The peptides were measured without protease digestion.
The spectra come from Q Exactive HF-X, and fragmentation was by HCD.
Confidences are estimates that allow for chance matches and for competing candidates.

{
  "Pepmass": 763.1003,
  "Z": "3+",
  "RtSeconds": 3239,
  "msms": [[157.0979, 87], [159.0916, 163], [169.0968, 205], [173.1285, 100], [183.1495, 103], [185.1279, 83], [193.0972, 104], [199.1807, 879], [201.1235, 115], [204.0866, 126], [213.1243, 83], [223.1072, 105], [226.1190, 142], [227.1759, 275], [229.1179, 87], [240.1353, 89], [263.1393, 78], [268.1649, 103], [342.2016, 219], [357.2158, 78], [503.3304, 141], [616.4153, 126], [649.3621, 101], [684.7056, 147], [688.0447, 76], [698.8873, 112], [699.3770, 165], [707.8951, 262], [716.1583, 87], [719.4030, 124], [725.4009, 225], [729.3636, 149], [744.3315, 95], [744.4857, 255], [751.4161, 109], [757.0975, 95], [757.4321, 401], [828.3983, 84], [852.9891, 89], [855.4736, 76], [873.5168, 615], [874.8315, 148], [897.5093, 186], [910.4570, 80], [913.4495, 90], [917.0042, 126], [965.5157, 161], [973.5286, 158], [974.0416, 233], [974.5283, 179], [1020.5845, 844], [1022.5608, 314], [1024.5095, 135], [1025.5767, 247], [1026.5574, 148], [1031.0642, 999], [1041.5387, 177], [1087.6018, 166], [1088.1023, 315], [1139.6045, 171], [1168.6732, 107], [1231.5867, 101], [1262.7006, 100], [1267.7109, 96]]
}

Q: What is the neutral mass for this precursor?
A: Neutral mass: 2286.279 Da; formula: (m/z − 1.00728) × 3.

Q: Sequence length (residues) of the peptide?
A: Number of residues: 19.

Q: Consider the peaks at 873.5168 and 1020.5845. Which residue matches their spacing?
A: The residue matching the gap of 147.0677 is phenylalanine (F), residue mass 147.0684.

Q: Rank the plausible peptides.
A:
1. LIDLQRSAQNKFEQIRSKL, probability 0.99

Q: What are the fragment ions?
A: y17++ 1031.06, a2+ 199.18, y8+ 1020.58, y7+ 873.52, p-NH3+++ 757.43, y18++ isotope 1088.10, y17-NH3++ 1022.56, b2+ 227.18, b12++ 707.90, b9+ 1025.58, b3+ 342.20, b8+ 897.51, b10+ 1139.60, y18++ 1087.60, b12-NH3++ 699.38, y4+ 503.33, y5+ 616.42, y15++ 917.00, int ID-CO 201.12, b12-H2O++ 698.89, b11+ 1267.71, p-H2O+++ 757.10, y14++ 852.99, int ID 229.12

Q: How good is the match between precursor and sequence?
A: m/z calculated: 763.1009. Resulting error: -0.8 ppm.

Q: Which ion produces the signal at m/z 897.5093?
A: m/z 897.5093 is labelled b8+, which refers to the first 8 residues (LIDLQRSA), charge 1+.

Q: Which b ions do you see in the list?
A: b2, b3, b8, b9, b10, b11 and b12.

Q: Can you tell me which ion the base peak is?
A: The signal at m/z 1031.0642 corresponds to y17++, namely the last 17 residues (DLQRSAQNKFEQIRSKL), charge 2+.